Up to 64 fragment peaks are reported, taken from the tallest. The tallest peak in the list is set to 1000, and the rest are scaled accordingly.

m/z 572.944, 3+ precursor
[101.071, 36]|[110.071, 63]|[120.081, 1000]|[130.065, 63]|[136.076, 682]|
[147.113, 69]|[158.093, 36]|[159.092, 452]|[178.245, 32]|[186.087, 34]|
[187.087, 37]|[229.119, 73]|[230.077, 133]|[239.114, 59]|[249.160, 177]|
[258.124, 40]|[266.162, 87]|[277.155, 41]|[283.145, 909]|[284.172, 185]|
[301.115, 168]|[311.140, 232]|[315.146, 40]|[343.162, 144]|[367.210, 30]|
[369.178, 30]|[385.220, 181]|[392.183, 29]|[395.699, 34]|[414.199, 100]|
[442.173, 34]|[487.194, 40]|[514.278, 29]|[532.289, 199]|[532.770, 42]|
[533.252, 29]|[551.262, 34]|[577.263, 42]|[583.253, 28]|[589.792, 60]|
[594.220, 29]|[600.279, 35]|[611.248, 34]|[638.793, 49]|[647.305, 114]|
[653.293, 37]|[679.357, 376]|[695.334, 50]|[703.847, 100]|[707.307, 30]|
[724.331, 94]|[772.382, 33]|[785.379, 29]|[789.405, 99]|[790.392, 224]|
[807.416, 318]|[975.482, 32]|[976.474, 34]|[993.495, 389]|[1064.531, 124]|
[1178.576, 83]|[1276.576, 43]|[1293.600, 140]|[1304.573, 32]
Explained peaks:
* 101.071 = Q immonium
* 110.071 = H immonium
* 120.081 = F immonium
* 136.076 = Y immonium
* 147.113 = y1
* 158.093 = NA-CO internal
* 159.092 = W immonium
* 186.087 = NA internal
* 229.119 = ID internal
* 230.077 = DN internal
* 239.114 = TH internal
* 249.160 = YI-CO internal
* 258.124 = AW internal
* 266.162 = y2-H2O
* 277.155 = YI internal
* 283.145 = a2
* 284.172 = y2
* 301.115 = DNA internal
* 311.140 = b2
* 315.146 = WQ internal
* 343.162 = IDN internal
* 367.210 = y3-H2O
* 385.220 = y3
* 392.183 = YID internal
* 395.699 = y6-NH3++
* 414.199 = IDNA internal
* 487.194 = DNAW internal
* 514.278 = y4-H2O
* 532.289 = y4
* 532.770 = y8++
* 533.252 = AWQF internal
* 589.792 = y9++
* 638.793 = y10-NH3++
* 647.305 = y10++
* 653.293 = b5
* 679.357 = y5
* 695.334 = y11-NH3++
* 703.847 = y11++
* 707.307 = b6-NH3
* 724.331 = b6
* 785.379 = y12++
* 789.405 = y6-H2O
* 790.392 = y6-NH3
* 807.416 = y6
* 975.482 = y7-H2O
* 976.474 = y7-NH3
* 993.495 = y7
* 1064.531 = y8
* 1178.576 = y9
* 1276.576 = y10-NH3
* 1293.600 = y10
Call: FYIDNAWQFFTHK
Probability correct: 0.99
Mods: none; Elemental formula: C85H109N19O20; Explained intensity: 94%; Bonds covered: 12 of 12; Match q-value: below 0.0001; Neutral mass: 1715.810 Da

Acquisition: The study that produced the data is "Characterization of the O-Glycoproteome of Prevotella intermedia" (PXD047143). The sample under study is from Prevotella intermedia ATCC 25611 = DSM 20706. Sample details: strain: ATCC 25611. Proteins were cut into peptides with trypsin. The measurements were made on Orbitrap Fusion Lumos.